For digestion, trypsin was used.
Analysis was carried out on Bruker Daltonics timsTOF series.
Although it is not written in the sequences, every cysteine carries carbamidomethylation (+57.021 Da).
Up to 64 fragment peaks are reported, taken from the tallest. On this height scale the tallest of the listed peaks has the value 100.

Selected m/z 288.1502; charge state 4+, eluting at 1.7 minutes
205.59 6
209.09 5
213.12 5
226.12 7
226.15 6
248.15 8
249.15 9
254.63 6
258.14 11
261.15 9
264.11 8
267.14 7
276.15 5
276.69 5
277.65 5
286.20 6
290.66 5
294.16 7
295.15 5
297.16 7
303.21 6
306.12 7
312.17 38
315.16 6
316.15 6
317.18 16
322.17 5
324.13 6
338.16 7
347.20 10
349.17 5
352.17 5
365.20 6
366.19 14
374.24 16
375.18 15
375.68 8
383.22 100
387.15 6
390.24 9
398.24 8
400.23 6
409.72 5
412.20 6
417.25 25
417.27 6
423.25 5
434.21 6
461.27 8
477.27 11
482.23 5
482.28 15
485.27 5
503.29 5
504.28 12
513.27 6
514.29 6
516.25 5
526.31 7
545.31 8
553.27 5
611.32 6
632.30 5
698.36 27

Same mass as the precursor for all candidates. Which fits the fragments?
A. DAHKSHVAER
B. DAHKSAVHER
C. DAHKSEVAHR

C
Matching the b and y ions to the spectrum gives 4 for A, 4 for B and 7 for C.

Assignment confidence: very high
Ions assigned: y2 at 312.17, y3 at 383.22, y4 at 482.28, y5 at 611.32, y6 at 698.36, y7^3+ at 276.15, b3 at 324.13, y2-H2O at 294.16, y2-NH3 at 295.15, y3-H2O at 365.20, y3-NH3 at 366.19, y5-H2O^2+ at 297.16, b3-H2O at 306.12, b4-H2O at 434.21, b7-H2O^2+ at 375.18, b7-NH3^2+ at 375.68, int. HKSE at 482.23